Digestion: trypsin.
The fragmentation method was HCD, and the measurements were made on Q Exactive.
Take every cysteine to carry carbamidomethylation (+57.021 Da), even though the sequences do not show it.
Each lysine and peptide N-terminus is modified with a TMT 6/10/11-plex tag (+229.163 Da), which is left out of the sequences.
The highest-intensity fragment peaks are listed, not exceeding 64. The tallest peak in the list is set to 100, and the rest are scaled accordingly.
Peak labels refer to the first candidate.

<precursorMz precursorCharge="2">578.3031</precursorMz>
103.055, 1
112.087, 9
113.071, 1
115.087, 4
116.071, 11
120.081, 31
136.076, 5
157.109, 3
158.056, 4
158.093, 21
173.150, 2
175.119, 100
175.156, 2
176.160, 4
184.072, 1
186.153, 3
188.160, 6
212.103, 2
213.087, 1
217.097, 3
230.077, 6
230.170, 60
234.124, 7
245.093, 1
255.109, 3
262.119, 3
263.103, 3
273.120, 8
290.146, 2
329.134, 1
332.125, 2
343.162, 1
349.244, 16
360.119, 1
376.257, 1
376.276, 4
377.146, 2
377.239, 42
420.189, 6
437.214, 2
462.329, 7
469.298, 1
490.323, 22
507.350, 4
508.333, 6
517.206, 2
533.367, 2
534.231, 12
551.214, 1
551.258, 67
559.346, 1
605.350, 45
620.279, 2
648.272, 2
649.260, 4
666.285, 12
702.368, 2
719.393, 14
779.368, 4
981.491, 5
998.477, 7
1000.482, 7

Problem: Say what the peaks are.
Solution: 175.119 y1 +R; 290.146 y2 +D; 437.214 y3 +F; 551.258 y4 +N; 666.285 y5 +N[Deamidated]; 779.368 y6 +L; 377.239 b1 +F; 490.323 b2 +L; 605.350 b3 +N[Deamidated]; 719.393 b4 +N; 981.491 b6 +FD; 157.109 y1-H2O; 158.093 y1-NH3; 273.120 y2-NH3; 420.189 y3-NH3; 534.231 y4-NH3; 648.272 y5-H2O; 649.260 y5-NH3; 702.368 b4-NH3; 349.244 a1; 462.329 a2; 230.077 int. N[Deamidated]N; 234.124 int. NF-CO; 262.119 int. NF; 263.103 int. FD; 343.162 int. LN[Deamidated]N; 377.146 int. N[Deamidated]NF; 112.087 R-NH3 immonium; 120.081 F immonium; 230.170 intact tag

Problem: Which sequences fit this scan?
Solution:
* FLN[Deamidated]NFDR [99%]

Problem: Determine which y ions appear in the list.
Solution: y1, y2, y3, y4, y5 and y6.

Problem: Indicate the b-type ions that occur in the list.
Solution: b1, b2, b3, b4 and b6.